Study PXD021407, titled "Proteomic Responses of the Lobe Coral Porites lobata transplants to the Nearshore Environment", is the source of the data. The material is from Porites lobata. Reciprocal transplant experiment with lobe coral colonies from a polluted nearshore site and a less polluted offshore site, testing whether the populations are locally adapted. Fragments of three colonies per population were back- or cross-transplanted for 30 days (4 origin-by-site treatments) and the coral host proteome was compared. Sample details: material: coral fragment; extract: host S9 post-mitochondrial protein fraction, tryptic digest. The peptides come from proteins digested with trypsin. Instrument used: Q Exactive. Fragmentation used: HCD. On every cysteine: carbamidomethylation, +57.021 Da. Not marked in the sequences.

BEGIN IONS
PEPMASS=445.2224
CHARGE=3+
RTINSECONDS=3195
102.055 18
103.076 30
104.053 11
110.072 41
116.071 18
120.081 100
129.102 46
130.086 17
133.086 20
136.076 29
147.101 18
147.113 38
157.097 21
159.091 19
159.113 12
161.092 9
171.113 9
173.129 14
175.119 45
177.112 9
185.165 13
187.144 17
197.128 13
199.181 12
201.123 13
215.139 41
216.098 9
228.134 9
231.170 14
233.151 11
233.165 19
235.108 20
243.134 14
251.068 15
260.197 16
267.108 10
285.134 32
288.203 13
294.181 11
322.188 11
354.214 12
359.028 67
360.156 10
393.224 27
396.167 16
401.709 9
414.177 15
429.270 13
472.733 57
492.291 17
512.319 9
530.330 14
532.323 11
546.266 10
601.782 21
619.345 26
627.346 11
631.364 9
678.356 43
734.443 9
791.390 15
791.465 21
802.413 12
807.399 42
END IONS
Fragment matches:
m/z 175.119: y1
m/z 322.188: y2
m/z 393.224: y3
m/z 492.291: y4
m/z 678.356: y6
m/z 807.399: y7
m/z 472.733: y8^2+
m/z 546.266: y9^2+
m/z 243.134: b2
m/z 601.782: y10-18^2+
m/z 215.139: a2
m/z 396.167: internal EFH-18
m/z 414.177: internal EFH
m/z 102.055: Imm-E
m/z 110.072: Imm-H
m/z 120.081: Imm-F
Best match: IEFHEGEVAFR, probability 99%
Elemental formula: C61H88N16O18
Precursor error: -0.7 ppm
Matched intensity: 39%
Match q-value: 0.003
Protein's organism: Porites lobata
Precursor neutral mass: 1332.645 Da
Order taken from the database: I1-E2, G6-E7